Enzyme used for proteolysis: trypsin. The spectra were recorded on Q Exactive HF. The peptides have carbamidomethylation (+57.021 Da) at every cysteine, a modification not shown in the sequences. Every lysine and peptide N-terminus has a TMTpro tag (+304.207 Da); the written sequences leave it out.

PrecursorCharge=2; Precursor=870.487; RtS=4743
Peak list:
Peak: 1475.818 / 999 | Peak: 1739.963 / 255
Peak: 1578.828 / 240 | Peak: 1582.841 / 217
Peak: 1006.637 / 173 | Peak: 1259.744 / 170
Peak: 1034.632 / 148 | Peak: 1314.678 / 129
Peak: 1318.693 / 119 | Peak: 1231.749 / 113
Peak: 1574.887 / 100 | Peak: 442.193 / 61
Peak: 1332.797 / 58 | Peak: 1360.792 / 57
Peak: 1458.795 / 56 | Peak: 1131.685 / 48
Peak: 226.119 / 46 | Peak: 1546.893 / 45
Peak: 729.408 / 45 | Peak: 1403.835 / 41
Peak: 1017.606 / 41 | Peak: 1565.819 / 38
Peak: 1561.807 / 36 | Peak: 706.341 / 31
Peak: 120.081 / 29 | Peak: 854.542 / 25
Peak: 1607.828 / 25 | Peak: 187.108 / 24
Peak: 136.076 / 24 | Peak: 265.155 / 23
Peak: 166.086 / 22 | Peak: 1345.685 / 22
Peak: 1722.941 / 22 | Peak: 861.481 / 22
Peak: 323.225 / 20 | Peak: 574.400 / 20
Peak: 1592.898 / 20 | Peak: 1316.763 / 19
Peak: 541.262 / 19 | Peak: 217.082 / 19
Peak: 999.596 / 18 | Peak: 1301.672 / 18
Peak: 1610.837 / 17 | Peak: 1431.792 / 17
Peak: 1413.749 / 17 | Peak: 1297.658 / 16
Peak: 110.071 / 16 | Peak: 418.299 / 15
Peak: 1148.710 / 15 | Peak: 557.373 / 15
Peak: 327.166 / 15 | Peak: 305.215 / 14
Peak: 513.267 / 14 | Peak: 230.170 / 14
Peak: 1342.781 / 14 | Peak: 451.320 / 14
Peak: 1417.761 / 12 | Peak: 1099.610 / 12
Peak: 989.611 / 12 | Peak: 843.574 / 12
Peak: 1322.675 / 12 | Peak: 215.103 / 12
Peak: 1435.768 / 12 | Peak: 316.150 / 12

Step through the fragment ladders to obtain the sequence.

The precursor is at m/z 870.487, its charge is 2+, and its neutral mass is 1738.959 Da.

y ions, from the C-terminus, starting at water plus a proton (19.018):
y1 166.086: +147.068 = F
y2 265.155: +99.069 = V
y 706.341: +441.186 = a gap, left open
y 1322.675: +616.334 = a gap, left open
From the last y ion to the whole peptide (MH+): 417.29 = L/I with the terminal +304.21

b series | from N-terminus | start H+ (1.007):
b1 418.299: +417.292 = L/I with the terminal +304.21
b2 574.400: +156.101 = R
b 1034.632: +460.232 = a gap, left open
b 1131.685: +97.053 = P
b 1259.744: +128.059 = Q
b 1360.792: +101.048 = T
b 1475.818: +115.026 = D
b 1574.887: +99.069 = V
The gap from the last b ion to the whole peptide (MH+, less water) is 147.07, which corresponds to F

Putting the steps together: LR(460.232 Da)PQTDVF. This is not a full sequence. Leu and Ile weigh the same, so both are written L.

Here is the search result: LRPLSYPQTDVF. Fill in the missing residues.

PLSY weighs 460.232, for the gap of 460.232.
Total: 1738.958 Da calculated, 1738.959 Da from the precursor.

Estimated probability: 0.99
Explained peaks: 120.081 (imm(F)), 136.076 (imm(Y)), 166.086 (y1), 187.108 (internal DV-CO), 215.103 (internal DV), 217.082 (internal TD), 226.119 (internal PQ), 265.155 (y2), 305.215 (intact tag), 316.150 (internal TDV), 327.166 (internal PQT), 418.299 (b1), 442.193 (internal PQTD), 541.262 (internal PQTDV), 557.373 (b2-NH3), 574.400 (b2), 706.341 (y6), 729.408 (b10-H2O++), 854.542 (b5-NH3), 861.481 (prec-H2O++), 1006.637 (a6), 1017.606 (b6-NH3), 1034.632 (b6), 1131.685 (b7), 1231.749 (a8), 1259.744 (b8), 1322.675 (y11), 1332.797 (a9), 1342.781 (b9-H2O), 1360.792 (b9), 1458.795 (b10-NH3), 1475.818 (b10), 1546.893 (a11), 1574.887 (b11), 1739.963 (prec)